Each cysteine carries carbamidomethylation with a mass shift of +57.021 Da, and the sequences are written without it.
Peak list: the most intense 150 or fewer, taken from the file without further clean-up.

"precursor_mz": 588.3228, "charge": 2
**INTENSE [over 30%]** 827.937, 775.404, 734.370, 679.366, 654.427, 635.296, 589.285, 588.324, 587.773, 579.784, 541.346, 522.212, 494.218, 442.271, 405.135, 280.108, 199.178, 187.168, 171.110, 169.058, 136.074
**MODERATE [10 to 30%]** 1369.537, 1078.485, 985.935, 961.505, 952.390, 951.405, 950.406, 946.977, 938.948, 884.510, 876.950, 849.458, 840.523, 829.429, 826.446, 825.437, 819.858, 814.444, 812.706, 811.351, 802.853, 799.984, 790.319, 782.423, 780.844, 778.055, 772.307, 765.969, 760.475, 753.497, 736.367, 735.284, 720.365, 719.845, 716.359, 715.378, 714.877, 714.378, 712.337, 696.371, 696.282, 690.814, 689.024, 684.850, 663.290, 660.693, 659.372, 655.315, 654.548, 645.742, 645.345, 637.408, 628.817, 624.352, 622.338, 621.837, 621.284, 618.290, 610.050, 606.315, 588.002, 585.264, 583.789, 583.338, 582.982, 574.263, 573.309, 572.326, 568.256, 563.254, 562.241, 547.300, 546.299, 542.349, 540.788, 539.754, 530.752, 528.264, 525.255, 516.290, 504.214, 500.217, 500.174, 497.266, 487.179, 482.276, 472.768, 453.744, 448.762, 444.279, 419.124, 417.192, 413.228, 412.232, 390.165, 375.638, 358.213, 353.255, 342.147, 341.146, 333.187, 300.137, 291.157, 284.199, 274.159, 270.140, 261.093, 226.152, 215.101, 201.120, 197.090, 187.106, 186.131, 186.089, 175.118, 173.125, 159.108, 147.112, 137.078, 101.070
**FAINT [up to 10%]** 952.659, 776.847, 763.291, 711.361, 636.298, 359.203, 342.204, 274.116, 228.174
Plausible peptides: {"GDYSVLVPGLR": "99%"}
Chemical formula: C53H86N14O16; Precursor mass error: -3.0 ppm; Explained intensity: 22%; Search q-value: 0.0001; Source protein: Prolow-density lipoprotein receptor-related protein 1 (LRP1, Q07954); Location: 1287-1297; Organism: Homo sapiens; Neutral mass: 1174.631 Da; Stretches of unproven order: G1-Y3, P8-L10
Peak labels: 175.118: y1 | 442.271: y4 | 541.346: y5 | 654.427: y6 | 753.497: y7 | 840.523: y8 | 522.212: b5 | 635.296: b6 | 734.370: b7 | 637.408: y6-NH3 | 405.135: b4-H2O | 504.214: b5-H2O | 716.359: b7-H2O | 494.218: a5 | 588.324: prec^2 | 136.074: immonium Y | 542.349: y5 iso1 | 636.298: b6 iso1

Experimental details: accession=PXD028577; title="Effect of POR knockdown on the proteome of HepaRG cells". Organism of origin: Homo sapiens. Proteomic effects of CRISPR/Cas9-mediated POR knockdown in the human hepatic cell line HepaRG were studied. Two independent POR knockdown lines were compared with a vector control line using label-free LC-MS/MS, with three biological replicates each. Experimental condition: strain: HepaRG; material: differentiated HepaRG cells; genotype: vector control. Digestion was done with trypsin. MS/MS acquired on 6550 iFunnel Q-TOF LC/MS.